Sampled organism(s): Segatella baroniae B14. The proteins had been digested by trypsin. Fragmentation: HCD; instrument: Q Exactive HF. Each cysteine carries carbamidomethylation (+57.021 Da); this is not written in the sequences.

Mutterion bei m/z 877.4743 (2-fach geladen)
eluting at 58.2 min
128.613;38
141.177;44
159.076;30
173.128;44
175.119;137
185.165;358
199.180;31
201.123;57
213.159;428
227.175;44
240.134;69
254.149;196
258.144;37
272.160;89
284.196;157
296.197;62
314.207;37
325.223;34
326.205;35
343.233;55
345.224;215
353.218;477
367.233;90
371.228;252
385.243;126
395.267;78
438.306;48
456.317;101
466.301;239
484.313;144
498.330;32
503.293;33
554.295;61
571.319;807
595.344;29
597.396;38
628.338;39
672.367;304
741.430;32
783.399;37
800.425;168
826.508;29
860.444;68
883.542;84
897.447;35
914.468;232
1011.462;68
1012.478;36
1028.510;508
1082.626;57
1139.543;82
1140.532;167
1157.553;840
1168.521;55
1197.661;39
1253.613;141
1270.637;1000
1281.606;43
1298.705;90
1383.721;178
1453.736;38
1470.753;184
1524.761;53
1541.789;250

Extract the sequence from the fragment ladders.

Since the precursor at m/z 877.4743 has charge 2+, its neutral mass is 1752.934 Da.

y ladder from the C-terminus, baseline water + proton = 19.018:
y1 175.119: +156.101 = R
y3 345.224: +170.105 = a gap consistent with A + V, or G + L/I
y5 571.319: +226.095 = a gap consistent with E + P
y6 672.367: +101.048 = T
y7 800.425: +128.058 = Q
y8 914.468: +114.043 = N
y9 1028.510: +114.042 = N
y10 1157.553: +129.043 = E
y11 1270.637: +113.084 = L/I
y12 1383.721: +113.084 = L/I
y13 1470.753: +87.032 = S
y14 1541.789: +71.036 = A
Spacing between the final y ion and MH+: 212.15 = a gap consistent with L/I + V

Beginning at a proton (1.007), read the b ions from the N-terminus:
b2 213.159: +212.152 = a gap consistent with L/I + V
b3 284.196: +71.037 = A
b4 371.228: +87.032 = S
b5 484.313: +113.085 = L/I
b6 597.396: +113.083 = L/I

Combined: [212.152 Da]ASLLENNQT[226.095 Da][170.105 Da]R. These steps give only the mass of each gap. Mass does not tell L from I, so L stands for either.

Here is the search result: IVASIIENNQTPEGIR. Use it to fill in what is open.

The gap of 212.152 is IV, calculated 212.152.
The gap of 226.095 is PE, calculated 226.095.
The gap of 170.105 is GI, calculated 170.106.
The whole peptide comes to 1752.937 Da, against 1752.934 measured.

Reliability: 99%
Assigned peaks: 159.076 (internal AS), 173.128 (internal SI-CO), 175.119 (y1), 185.165 (a2), 199.180 (internal II-CO), 201.123 (internal SI), 213.159 (b2), 227.175 (internal II), 240.134 (internal VAS-H2O), 254.149 (internal ASI-H2O), 258.144 (internal VAS), 272.160 (internal ASI), 284.196 (b3), 296.197 (internal SII-H2O), 314.207 (internal SII), 343.233 (a4), 345.224 (y3), 353.218 (b4-H2O), 371.228 (b4), 385.243 (internal ASII), 456.317 (a5), 466.301 (b5-H2O), 484.313 (b5), 554.295 (y5-NH3), 571.319 (y5), 597.396 (b6), 672.367 (y6), 783.399 (y7-NH3), 800.425 (y7), 897.447 (y8-NH3), 914.468 (y8), 1028.510 (y9), 1139.543 (y10-H2O), 1140.532 (y10-NH3), 1157.553 (y10), 1253.613 (y11-NH3), 1270.637 (y11), 1383.721 (y12), 1453.736 (y13-NH3), 1470.753 (y13), 1524.761 (y14-NH3), 1541.789 (y14)